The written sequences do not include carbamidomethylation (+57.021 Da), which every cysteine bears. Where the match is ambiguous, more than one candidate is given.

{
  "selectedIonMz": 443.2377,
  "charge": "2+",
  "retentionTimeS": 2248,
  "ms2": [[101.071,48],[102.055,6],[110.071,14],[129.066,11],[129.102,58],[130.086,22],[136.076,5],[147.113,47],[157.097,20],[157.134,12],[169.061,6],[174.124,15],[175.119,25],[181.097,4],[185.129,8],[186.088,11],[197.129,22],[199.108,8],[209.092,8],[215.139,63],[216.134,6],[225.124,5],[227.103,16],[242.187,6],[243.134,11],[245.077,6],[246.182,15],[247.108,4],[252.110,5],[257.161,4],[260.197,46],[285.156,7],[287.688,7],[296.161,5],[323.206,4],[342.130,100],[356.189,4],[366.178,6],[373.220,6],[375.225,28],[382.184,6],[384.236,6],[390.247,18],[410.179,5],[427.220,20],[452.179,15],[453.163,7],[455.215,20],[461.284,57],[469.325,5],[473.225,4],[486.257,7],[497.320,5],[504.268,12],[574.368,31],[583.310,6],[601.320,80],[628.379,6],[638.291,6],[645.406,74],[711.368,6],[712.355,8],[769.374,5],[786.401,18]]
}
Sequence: VGQPEDLK (prob. 99%)
PTMs: none | Chemical formula: C38H64N10O14 | Mass error: +0.6 ppm | Intensity explained: 49% | Cleavages seen: 7 of 7 | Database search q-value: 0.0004 | Protein: Oxidoreductase, short chain dehydrogenase/reductase family protein (HMPREF0397_1946, D5RFG1) | Order taken from the database: none
Peak labels: 147.113 -> y1 +K, 260.197 -> y2 +L, 375.225 -> y3 +D, 504.268 -> y4 +E, 601.320 -> y5 +P, 786.401 -> y7 +GQ, 157.097 -> b2 +VG, 285.156 -> b3 +Q, 130.086 -> y1-NH3, 242.187 -> y2-H2O, 486.257 -> y4-H2O, 583.310 -> y5-H2O, 711.368 -> y6-H2O, 712.355 -> y6-NH3, 356.189 -> y6-H2O++, 769.374 -> y7-NH3, 129.102 -> a2, 257.161 -> a3, 342.130 -> int. PED, 455.215 -> int. PEDL, 101.071 -> immonium Q, 102.055 -> immonium E

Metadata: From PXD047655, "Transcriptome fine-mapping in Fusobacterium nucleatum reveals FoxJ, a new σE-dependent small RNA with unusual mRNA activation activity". In terms of species, the sample is from Fusobacterium nucleatum subsp. nucleatum ATCC 23726. Conditions of this sample: strain: ATCC 23726; material: cells; genome: NZ_CP028109.1. The protease used was trypsin. The mass spectrometer used was Orbitrap Fusion, with HCD as the fragmentation method.